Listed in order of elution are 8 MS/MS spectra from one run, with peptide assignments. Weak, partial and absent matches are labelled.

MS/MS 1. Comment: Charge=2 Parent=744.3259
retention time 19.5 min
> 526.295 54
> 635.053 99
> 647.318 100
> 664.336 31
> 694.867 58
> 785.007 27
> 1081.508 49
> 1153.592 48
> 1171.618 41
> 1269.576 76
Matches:
#1 AM(ox)STTS(ph)ISSPQPGK	25%
#2 AM(ox)STTSISS(ph)PQPGK	15%
#3 AM(ox)STT(ph)SISSPQPGK	10%
#4 AM(ox)STTSIS(ph)SPQPGK	10%
#5 something unlisted	40%
Peak assignments under the best match:
526.30: y5
1081.51: y10
1269.58: y12
1171.62: y12-H3PO4

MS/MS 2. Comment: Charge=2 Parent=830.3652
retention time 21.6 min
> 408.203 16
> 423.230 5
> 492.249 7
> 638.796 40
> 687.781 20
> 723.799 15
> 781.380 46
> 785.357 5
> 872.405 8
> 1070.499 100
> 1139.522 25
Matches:
#1 TIAHS(ph)PTSFTESSSK	90%
Mass error: -1.8 ppm | Protein match: Histone-lysine N-methyltransferase 2A (KMT2A, Q03164) | Organism: Homo sapiens | Order not shown by the fragments: T1-A3, P6-T7, F9-E11, S12-K15
Peak assignments:
408.20: y4
785.36: y7
872.41: y8
1070.50: y10
687.78: y12(2+)
423.23: b4
1139.52: y11-H3PO4
638.80: y12-H3PO4(2+)
492.25: b5-H3PO4
781.38: parent-H3PO4(2+)

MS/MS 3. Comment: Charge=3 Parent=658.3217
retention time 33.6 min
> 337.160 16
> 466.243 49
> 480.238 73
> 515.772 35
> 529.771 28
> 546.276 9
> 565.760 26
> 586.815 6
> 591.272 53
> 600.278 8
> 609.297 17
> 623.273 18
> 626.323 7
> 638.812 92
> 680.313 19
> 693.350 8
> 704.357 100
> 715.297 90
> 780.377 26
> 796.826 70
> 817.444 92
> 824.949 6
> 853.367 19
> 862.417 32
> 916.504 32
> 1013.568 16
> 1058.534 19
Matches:
#1 AHQGTGAGIS(ph)PVILNSGEGK	90%
Mass error: +0.9 ppm | Protein match: mRNA-decapping enzyme 1B (DCP1B, Q8IZD4) | Organism: Homo sapiens | Order not shown by the fragments: A1-Q3, G4-G8, I9-S10, N15-K20
Peak assignments:
591.27: y6
704.36: y7
817.44: y8
916.50: y9
1013.57: y10
337.16: b3
680.31: b8
638.81: y12-NH3(2+)
862.42: b10-H3PO4
480.24: b11-H3PO4(2+)
1058.53: b12-H3PO4
529.77: b12-H3PO4(2+)

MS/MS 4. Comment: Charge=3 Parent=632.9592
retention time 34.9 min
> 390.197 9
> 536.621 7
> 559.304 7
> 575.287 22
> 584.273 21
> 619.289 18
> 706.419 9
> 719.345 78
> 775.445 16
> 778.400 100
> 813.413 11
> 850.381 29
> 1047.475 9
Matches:
#1 SSS(ph)PIRLPEMSGGQTNR	65%
#2 SS(ph)SPIRLPEMSGGQTNR	15%
#3 S(ph)SSPIRLPEMSGGQTNR	10%
Protein match: 1-phosphatidylinositol 3-phosphate 5-kinase (PIKFYVE, Q9Y2I7) | Organism: Homo sapiens
Peak assignments under the best match:
575.29: y5
719.35: y7
850.38: y8
778.40: y14(2+)
1047.48: b9
706.42: internal PIRLPE

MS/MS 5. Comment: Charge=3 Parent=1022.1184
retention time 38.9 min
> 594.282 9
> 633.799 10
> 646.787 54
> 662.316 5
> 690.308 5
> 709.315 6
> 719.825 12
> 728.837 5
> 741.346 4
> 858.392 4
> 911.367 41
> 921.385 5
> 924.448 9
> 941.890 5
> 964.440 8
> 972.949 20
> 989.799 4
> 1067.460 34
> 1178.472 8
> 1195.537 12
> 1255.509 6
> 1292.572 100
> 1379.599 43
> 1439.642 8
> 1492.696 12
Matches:
#1 QLVNNKDTTS(ph)FEDISPQGVSDDSSTGSR	35%
#2 QLVNNKDT(ph)TSFEDISPQGVSDDSSTGSR	20%
#3 QLVNNKDTT(ph)SFEDISPQGVSDDSSTGSR	20%
#4 QLVNNKDTTSFEDIS(ph)PQGVSDDSSTGSR	15%
Protein match: Girdin (CCDC88A, Q3V6T2) | Organism: Homo sapiens
Peak assignments under the best match:
594.28: y6
709.32: y7
911.37: y9
1067.46: y11
1195.54: y12
1292.57: y13
646.79: y13(2+)
1379.60: y14
690.31: y14(2+)
1492.70: y15
1178.47: y12-NH3
1439.64: b12-H2O

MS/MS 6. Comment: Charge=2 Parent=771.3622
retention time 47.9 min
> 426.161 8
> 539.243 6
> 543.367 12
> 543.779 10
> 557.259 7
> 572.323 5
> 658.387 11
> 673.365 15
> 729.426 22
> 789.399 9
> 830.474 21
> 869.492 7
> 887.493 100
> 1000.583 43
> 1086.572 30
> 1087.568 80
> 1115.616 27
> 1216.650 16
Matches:
#1 S(ph)ASTDLGTADVVLGR	65%
#2 SAS(ph)TDLGTADVVLGR	35%
Protein match: R3H domain-containing protein 2 (R3HDM2, Q9Y2K5) | Organism: Homo sapiens
Peak assignments under the best match:
543.37: y5
658.39: y6
729.43: y7
830.47: y8
887.49: y9
1000.58: y10
1115.62: y11
1216.65: y12
869.49: y9-H2O
557.26: b6-H3PO4

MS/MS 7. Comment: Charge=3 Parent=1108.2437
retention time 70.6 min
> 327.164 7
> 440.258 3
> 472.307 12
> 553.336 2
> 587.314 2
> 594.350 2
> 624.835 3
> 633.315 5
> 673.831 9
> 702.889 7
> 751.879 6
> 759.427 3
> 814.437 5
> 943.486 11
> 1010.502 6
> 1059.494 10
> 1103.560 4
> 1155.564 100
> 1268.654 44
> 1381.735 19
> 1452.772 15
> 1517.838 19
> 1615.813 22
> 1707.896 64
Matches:
#1 RPLSAS(ph)LGQLNEVGLPSAAILPDEGAVDLPSR	45%
#2 RPLS(ph)ASLGQLNEVGLPSAAILPDEGAVDLPSR	45%
Protein match: Roquin-1 (RC3H1, Q5TC82) | Organism: Homo sapiens
Peak assignments under the best match:
587.31: y5
814.44: y8
943.49: y9
1155.56: y11
1268.65: y12
1381.74: y13
1452.77: y14
1707.90: y17
1103.56: b10
673.83: b12(2+)
751.88: b14(2+)
1615.81: b15
624.84: b12-H3PO4(2+)
702.89: b14-H3PO4(2+)
1517.84: b15-H3PO4
759.43: b15-H3PO4(2+)
327.16: internal PSAA
553.34: internal PSAAIL

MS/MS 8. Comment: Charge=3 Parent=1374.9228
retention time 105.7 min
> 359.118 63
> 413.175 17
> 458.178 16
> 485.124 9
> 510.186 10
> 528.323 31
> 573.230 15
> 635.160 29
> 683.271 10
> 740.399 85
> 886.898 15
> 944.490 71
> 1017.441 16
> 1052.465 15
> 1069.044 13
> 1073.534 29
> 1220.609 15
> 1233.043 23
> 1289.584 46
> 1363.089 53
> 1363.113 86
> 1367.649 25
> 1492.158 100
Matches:
#1 DNEVDFQEYC(cam)VFLSC(cam)IAMMC(cam)NEFFEGFPDKQPR	90%
Mass error: +1.5 ppm | Protein match: Protein S100-A4 (S100A4, P26447) | Organism: Homo sapiens | Order not shown by the fragments: D1-E3, V4-Y9, C10-I16, A17-E22, G26-F27, P28-D29, K30-R33
Peak assignments:
528.32: y4
740.40: y6
944.49: y8
1073.53: y9
1220.61: y10
1367.65: y11
1052.47: y17(2+)
1492.16: y24(2+)
359.12: b3

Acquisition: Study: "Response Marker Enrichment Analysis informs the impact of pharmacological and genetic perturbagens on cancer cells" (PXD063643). Organism(s): Homo sapiens. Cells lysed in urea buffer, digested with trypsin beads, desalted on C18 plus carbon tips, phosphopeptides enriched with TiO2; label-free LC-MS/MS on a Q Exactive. Recorded for this sample: strain: MV4-11; material: acute myeloid leukaemia cell line cells; health: acute myeloid leukaemia; extract: phosphopeptide enrichment (TiO2). Peptides were generated by digestion with trypsin. The instrument was Q Exactive.